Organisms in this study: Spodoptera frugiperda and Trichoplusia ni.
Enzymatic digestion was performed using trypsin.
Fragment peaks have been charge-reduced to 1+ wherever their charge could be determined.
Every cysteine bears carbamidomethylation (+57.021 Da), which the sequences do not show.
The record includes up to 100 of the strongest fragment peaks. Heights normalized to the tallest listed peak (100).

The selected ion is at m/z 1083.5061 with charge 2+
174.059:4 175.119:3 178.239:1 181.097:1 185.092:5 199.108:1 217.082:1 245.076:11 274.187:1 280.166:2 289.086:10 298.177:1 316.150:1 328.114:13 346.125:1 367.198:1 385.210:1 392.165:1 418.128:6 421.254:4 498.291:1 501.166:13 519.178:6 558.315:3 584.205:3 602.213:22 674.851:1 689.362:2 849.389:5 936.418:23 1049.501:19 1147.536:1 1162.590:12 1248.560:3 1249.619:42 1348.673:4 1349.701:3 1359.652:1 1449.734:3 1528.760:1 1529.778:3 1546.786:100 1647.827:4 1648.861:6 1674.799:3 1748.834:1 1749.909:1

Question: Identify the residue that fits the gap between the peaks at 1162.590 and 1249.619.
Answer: A residue mass of 87.032, that of serine (S), matches the observed gap of 87.029.

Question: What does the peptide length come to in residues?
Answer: The peptide has 18 residues.

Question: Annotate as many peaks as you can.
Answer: [(175.119, "y1"), (274.187, "y2"), (421.254, "y3"), (558.315, "y4"), (689.362, "y5"), (849.389, "y6"), (936.418, "y7"), (1049.501, "y8"), (1162.590, "y9"), (1249.619, "y10"), (674.851, "y11++"), (1449.734, "y12"), (1546.786, "y13"), (1647.827, "y14"), (174.059, "b1"), (289.086, "b2"), (418.128, "b3"), (519.178, "b4"), (501.166, "b4-H2O"), (602.213, "b5-H2O"), (181.097, "TP-H2O internal"), (199.108, "TP internal"), (217.082, "DE-CO internal"), (245.076, "DE internal"), (280.166, "PTV-H2O internal"), (298.177, "PTV internal"), (328.114, "DET-H2O internal"), (346.125, "DET internal"), (385.210, "PTVS internal"), (498.291, "PTVSL internal")]

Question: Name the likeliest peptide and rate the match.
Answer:
* (+42.01)-MDETTPTVSLISCMHFVR | 99%

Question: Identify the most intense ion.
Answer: The ion at m/z 1546.786 is y13, corresponding to the last 13 residues (PTVSLISCMHFVR), charge 1+.

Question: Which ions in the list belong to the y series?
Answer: y1, y2, y3, y4, y5, y6, y7, y8, y9, y10, y11, y12, y13 and y14.